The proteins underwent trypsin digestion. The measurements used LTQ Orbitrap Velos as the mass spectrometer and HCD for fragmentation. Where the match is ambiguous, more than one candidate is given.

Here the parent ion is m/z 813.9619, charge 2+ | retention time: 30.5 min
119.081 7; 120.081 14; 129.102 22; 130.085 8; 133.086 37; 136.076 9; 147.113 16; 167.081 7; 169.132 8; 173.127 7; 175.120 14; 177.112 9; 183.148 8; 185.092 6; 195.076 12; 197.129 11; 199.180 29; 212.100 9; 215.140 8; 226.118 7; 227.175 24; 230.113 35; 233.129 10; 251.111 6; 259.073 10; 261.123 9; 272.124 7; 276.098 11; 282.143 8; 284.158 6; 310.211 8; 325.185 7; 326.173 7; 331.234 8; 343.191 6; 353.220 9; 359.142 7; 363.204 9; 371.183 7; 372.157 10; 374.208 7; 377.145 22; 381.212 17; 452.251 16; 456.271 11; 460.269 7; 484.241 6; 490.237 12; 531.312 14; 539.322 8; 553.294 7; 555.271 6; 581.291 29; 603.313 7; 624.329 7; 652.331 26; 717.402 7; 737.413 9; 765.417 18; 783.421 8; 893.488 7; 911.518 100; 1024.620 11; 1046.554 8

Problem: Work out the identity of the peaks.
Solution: 147.113 is y1+ +K; 331.234 is y3+ +AL; 460.269 is y4+ +E; 531.312 is y5+ +A; 717.402 is y7+ +SV; 911.518 is y9+ +PP; 456.271 is y9++; 1024.620 is y10+ +L; 227.175 is b2+ +LL; 603.313 is b5+ +TQM(+15.99); 129.102 is y1-H2O+; 130.085 is y1-NH3+; 310.211 is b3-H2O+; 893.488 is b8-NH3+; 199.180 is a2+; 272.124 is internal AEA; 282.143 is internal PPS; 284.158 is internal PSV; 377.145 is internal TQM(+15.99); 381.212 is internal PPSV; 452.251 is internal PPSVA; 484.241 is internal PSVAE; 581.291 is internal PPSVAE

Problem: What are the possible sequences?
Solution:
  LLTQM(+15.99)LPPSVAEALK (99%)

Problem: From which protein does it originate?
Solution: Retinal guanylyl cyclase 1 (Gucy2e, P52785), residues 855 to 869.

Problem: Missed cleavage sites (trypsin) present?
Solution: The peptide contains none.

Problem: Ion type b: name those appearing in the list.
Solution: b2 and b5.